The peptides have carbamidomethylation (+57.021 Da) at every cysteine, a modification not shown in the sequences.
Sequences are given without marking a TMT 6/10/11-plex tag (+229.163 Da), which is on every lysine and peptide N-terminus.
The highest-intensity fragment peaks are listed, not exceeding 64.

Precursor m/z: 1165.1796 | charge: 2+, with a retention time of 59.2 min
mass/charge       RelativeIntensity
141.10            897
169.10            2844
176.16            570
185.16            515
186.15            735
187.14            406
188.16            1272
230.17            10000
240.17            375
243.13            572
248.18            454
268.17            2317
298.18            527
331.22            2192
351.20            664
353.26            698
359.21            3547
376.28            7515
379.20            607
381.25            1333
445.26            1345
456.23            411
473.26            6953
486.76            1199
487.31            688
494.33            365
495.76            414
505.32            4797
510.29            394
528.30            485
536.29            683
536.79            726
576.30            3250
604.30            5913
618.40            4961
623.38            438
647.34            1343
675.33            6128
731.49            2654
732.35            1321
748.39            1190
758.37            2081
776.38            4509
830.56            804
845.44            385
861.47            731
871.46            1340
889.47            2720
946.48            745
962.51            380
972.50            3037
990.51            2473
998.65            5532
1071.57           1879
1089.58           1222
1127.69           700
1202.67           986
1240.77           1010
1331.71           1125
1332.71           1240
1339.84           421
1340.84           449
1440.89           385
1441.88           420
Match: ENMATLTVLEPAVIIEK
Confidence: 0.99
Modified residues: only the fixed ones
Precursor error: +2.8 ppm
Matched intensity: 89%
Bond coverage: 15 of 16
Protein match: Titin (Ttn, A2ASS6)
Position in protein: 6581-6597
Species: Mus musculus
Order not fixed by the main ion series: P11-A12
Fragment assignments: 141.10 internal PA-CO; 169.10 internal PA; 230.17 intact tag; 243.13 internal LE; 268.17 internal PAV; 331.22 a1; 359.21 b1; 376.28 y1; 381.25 internal PAVI; 445.26 a2; 456.23 b2-NH3; 473.26 b2; 487.31 y2-H2O; 494.33 internal PAVII; 505.32 y2; 576.30 a3; 604.30 b3; 618.40 y3; 623.38 internal PAVIIE; 647.34 a4; 675.33 b4; 731.49 y4; 748.39 a5; 758.37 b5-H2O; 776.38 b5; 830.56 y5; 861.47 a6; 871.46 b6-H2O; 889.47 b6; 962.51 a7; 972.50 b7-H2O; 990.51 b7; 998.65 y7; 1071.57 b8-H2O; 1089.58 b8; 1127.69 y8; 1202.67 b9; 1240.77 y9; 1331.71 b10; 1332.71 b10 M+1; 1339.84 y10; 1340.84 y10 M+1; 1440.89 y11

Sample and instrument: Sample from Mus musculus. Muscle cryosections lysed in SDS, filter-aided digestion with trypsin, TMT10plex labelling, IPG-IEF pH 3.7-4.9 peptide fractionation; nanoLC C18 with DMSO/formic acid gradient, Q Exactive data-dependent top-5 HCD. Conditions of this sample: strain: C57BL/6 background; material: tibialis anterior muscle; health: mixed: healthy and Duchenne muscular dystrophy models; time: 16 weeks of age; multiplexed genotypes: wild type, mdx, mdx52 (3 mice each); fraction: IEF fraction 35. Digestion of the proteins employed trypsin. Recorded with HCD fragmentation (instrument: Q Exactive).